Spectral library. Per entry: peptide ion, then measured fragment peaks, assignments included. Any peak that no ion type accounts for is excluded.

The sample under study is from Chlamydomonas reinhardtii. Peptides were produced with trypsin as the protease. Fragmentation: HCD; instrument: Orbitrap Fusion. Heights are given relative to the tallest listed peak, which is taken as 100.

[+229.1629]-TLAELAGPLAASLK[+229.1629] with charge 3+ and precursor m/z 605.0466
155.082 5 int. GP
183.149 16 int. PL-CO
211.144 8 int. PL
230.170 9 cleaved tag
268.167 5 int. GPL
282.182 5 int. PLA
339.204 4 int. LAGP
376.275 35 y1+
444.301 2 b2+
464.806 5 y7++
489.360 20 y2+
515.344 5 b3+
558.382 3 y3-H2O+
576.393 43 y3+
629.425 3 y4-H2O+
644.383 25 b4+
647.430 54 y4+
700.453 2 y5-H2O+
718.468 35 y5+
729.474 3 a5+
757.466 24 b5+
810.493 6 b6-H2O+
828.505 36 b6+
831.548 6 y6+
867.515 6 b7-H2O+
885.526 100 b7+
928.600 5 y7+
985.631 4 y8+
1095.653 2 b9+
1166.687 2 b10+
How sure: very high, 99%

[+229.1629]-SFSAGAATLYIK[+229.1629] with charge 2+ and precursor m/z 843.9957
230.171 89 cleaved tag
289.207 13 a1+
317.202 43 b1+
376.276 100 y1+
436.277 18 a2+
464.272 36 b2+
489.359 53 y2+
551.303 42 b3+
594.344 13 a4+
622.343 42 b4+
652.424 67 y3+
679.360 36 b5+
722.409 16 a6+
750.400 56 b6+
765.512 32 y4+
821.437 53 b7+
834.991 63 parent-H2O++
866.558 42 y5+
904.473 19 b8-H2O+
922.487 61 b8+
937.594 45 y6+
1008.640 16 y7+
1017.563 28 b9-H2O+
1035.571 67 b9+
1065.651 63 y8+
1136.689 33 y9+
1198.633 78 b10+
1223.722 43 y10+
1311.715 49 b11+
1370.802 25 y11+
How sure: very high, 99%

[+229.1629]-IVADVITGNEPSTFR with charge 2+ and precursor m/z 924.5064
175.118 29 y1+
230.171 89 cleaved tag
315.259 35 a1+
343.254 82 b1+
442.324 50 b2+
513.359 29 b3+
590.298 17 y5-NH3+
607.323 63 y5+
628.387 100 b4+
727.450 37 b5+
840.533 49 b6+
907.432 25 y8+
915.507 51 parent-H2O++
941.584 18 b7+
1008.468 38 y9+
1112.630 13 b9+
1121.560 34 y10+
1220.631 76 y11+
1241.688 42 b10+
1335.653 39 y12+
1406.694 60 y13+
1505.772 75 y14+
How sure: very high, 99%